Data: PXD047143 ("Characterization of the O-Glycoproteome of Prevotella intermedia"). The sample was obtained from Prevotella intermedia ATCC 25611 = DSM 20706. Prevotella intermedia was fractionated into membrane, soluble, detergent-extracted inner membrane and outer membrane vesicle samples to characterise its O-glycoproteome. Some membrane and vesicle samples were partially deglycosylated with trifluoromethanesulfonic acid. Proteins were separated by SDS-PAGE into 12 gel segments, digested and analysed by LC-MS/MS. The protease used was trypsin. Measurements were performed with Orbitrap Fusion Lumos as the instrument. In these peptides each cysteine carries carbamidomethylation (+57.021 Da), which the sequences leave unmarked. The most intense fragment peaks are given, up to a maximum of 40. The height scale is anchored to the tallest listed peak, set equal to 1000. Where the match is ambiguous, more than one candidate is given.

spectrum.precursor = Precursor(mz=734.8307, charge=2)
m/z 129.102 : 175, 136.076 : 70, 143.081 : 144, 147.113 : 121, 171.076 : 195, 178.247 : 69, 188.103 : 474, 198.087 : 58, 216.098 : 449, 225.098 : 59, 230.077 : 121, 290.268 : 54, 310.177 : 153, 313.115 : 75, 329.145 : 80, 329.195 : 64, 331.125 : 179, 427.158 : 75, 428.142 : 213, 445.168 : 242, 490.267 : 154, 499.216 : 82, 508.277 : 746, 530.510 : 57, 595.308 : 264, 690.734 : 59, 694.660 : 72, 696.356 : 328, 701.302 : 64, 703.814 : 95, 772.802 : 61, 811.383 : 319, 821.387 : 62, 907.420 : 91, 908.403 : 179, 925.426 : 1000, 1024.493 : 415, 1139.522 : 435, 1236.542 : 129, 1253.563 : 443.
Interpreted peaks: 147.113: y1 +K | 310.177: y2 +Y | 508.277: y4 +PT | 595.308: y5 +S | 696.356: y6 +T | 811.383: y7 +D | 925.426: y8 +N | 1024.493: y9 +V | 1139.522: y10 +D | 1253.563: y11 +N | 216.098: b2 +NT | 445.168: b4 +ND | 129.102: y1-H2O | 490.267: y4-H2O | 907.420: y8-H2O | 908.403: y8-NH3 | 1236.542: y11-NH3 | 198.087: b2-H2O | 313.115: b3-NH3 | 427.158: b4-H2O | 428.142: b4-NH3 | 188.103: a2 | 230.077: int(ND) | 329.145: int(NDV) | 331.125: int(TND) | 136.076: Y immonium
Sequence: NTNDVNDTSPTYK [0.99]
Calculated mass: 1467.6478 Da; Mass error: -0.6 ppm; Backbone bonds with an ion: 10 of 12; Observed mass: 1467.647 Da; Residues whose order the peaks leave open: N1-T2, P10-T11